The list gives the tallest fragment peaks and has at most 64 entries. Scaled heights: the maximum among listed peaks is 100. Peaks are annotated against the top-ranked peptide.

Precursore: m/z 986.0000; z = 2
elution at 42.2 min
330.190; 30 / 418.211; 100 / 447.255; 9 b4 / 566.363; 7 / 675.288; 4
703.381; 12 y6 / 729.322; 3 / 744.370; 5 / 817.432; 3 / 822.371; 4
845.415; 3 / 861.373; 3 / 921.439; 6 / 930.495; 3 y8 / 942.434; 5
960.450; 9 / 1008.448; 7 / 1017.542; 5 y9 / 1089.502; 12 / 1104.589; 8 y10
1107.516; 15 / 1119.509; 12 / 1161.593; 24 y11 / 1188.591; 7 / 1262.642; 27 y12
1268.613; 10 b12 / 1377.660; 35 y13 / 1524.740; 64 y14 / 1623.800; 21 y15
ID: FTVVFDTGSSNLWVPSSK (0.99)
Modified residues: none
Molecular formula: C91H135N21O28
Calculated monoisotopic mass: 1969.9785 Da
Error: +3.5 ppm
Share of listed intensity explained: 48%
Cleavages seen: 9 of 17
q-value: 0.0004
Precursor neutral mass: 1969.985 Da

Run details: The sample was sourced from Arabidopsis thaliana. Recorded for this sample: strain: Col-0; time: 2.5 weeks growth; medium: soil, 16 hour photoperiod. Proteolytic enzyme: trypsin. Run on Q Exactive.